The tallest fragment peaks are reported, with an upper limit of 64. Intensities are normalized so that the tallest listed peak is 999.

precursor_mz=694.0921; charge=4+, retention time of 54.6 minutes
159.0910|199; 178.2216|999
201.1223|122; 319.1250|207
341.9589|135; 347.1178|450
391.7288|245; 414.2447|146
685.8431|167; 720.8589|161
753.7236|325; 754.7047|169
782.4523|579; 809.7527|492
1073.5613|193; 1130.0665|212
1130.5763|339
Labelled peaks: imm. W at 159.0910 | a2 at 319.1250 | b2 at 347.1178 | y7^2 at 391.7288 | y18^3 at 753.7236 | y7 at 782.4523 | y20^3 at 809.7527 | y9 at 1073.5613 | y18^2 at 1130.0665 | y18^2+i at 1130.5763
Possible identities:
  WC(+57.02)PAPDC(+57.02)HHVVK(+114.04)VQYPDAKPVR (prob. 0.60)
  something else (prob. 0.40)
Measured neutral mass: 2772.339 Da

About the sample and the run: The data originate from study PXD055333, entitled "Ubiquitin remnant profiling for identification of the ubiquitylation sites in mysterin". Sample organism: Homo sapiens. Recorded for this sample: strain: HEK293T; material: cells; extract: K-ε-GG ubiquitin remnant peptide enrichment. Digest: trypsin. Spectra were recorded on Orbitrap Fusion Lumos using HCD fragmentation.